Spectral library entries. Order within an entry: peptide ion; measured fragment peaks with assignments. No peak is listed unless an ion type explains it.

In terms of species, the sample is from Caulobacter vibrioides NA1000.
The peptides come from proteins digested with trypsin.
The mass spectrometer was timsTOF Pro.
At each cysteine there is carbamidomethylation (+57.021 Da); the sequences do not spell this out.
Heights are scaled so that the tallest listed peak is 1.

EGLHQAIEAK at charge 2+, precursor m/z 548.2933
1095.584(1.00) <p>
796.429(0.46) <y7>
618.300(0.34) <b6-H2O>
878.434(0.20) <b8>
531.312(0.19) <y5>
749.394(0.15) <b7>
860.427(0.14) <b8-H2O>
565.270(0.12) <b5>
419.199(0.10) <b4-H2O>
483.772(0.10) <y9++>
659.374(0.08) <y6>
642.340(0.05) <y6-NH3>
731.383(0.05) <b7-H2O>
721.396(0.04) <a7>
218.150(0.03) <y2>
430.716(0.03) <b8-H2O++>
949.473(0.03) <b9>
Conf.: 0.99

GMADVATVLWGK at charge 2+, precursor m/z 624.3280
703.420(1.00) <y6>
774.451(0.64) <y7>
1059.587(0.27) <y10>
545.234(0.25) <b6>
873.507(0.18) <y8>
375.137(0.16) <b4>
390.220(0.16) <y3>
474.208(0.16) <b5>
602.361(0.14) <y5>
503.293(0.14) <y4>
Conf.: 0.99